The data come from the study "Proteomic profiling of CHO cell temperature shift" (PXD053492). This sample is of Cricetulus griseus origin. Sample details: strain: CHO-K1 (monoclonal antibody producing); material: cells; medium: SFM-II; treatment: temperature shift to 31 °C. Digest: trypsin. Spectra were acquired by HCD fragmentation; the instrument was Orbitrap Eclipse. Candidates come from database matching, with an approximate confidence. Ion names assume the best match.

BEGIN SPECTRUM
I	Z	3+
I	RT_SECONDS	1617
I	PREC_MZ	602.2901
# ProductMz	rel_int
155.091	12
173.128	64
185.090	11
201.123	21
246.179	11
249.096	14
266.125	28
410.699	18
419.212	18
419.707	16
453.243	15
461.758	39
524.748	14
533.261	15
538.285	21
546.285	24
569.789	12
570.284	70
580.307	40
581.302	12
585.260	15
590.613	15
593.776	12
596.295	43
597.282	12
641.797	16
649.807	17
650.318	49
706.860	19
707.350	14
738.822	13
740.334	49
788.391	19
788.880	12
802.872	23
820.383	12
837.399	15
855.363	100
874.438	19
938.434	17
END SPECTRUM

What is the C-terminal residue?
K (lysine).

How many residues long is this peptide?
Its length is 16 residues.

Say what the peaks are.
173.128: a2, 201.123: b2, 246.179: y2, 410.699: b7-NH3++, 419.212: b7++, 524.748: b9-NH3++, 533.261: b9++, 580.307: y6, 596.295: precursor-H2O+++, 641.797: b11++, 738.822: y13++, 740.334: y7, 802.872: y14++, 820.383: b7-NH3, 837.399: b7, 855.363: y8

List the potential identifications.
TVKHEQNIDC[+57.0215]GGGYVK
Est. probability: 0.99

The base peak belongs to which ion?
m/z 855.363 corresponds to y8, i.e. the last 8 residues (DCGGGYVK), charge 1+.

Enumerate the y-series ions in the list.
y2, y6, y7, y8, y13 and y14.